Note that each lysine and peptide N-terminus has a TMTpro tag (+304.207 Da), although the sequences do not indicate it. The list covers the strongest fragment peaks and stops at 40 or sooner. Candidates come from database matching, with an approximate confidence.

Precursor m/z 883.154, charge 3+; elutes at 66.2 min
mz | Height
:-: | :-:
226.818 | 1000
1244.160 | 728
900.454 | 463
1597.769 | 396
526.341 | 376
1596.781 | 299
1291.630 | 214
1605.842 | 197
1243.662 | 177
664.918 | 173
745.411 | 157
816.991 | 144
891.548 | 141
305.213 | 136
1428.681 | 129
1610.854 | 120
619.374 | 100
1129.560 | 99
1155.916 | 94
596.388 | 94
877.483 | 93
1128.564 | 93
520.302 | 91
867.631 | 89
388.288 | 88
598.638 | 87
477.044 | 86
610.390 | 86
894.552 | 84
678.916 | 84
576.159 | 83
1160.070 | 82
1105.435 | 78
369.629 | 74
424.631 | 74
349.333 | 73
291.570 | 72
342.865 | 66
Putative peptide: SQVKPAHYLDQSLFYSR (almost certain, 99%)
PTMs: only the fixed ones; Matched intensity: 36%; Cleavages seen: 8 of 16; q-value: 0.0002; Measured neutral mass: 2646.440 Da
Peak annotations:
m/z 305.213: cleaved tag
m/z 520.302: b2
m/z 526.341: b4 2+
m/z 610.390: b6 2+
m/z 619.374: b3
m/z 678.916: b7 2+
m/z 816.991: b9 2+
m/z 877.483: precursor-NH3 3+
m/z 900.454: y7
m/z 1128.564: y9
m/z 1129.560: y9 isotope
m/z 1291.630: y10
m/z 1428.681: y11
m/z 1596.781: y13

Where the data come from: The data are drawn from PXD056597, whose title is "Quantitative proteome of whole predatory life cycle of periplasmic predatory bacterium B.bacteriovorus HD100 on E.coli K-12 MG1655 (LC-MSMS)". Derived from Bdellovibrio bacteriovorus HD100. Sample details: strain: HD100 and K-12 MG1655; material: cell pellet; genotype: wild type; medium: Ca/HEPES buffer. Protease used: trypsin. Which instrument? Orbitrap Fusion Lumos.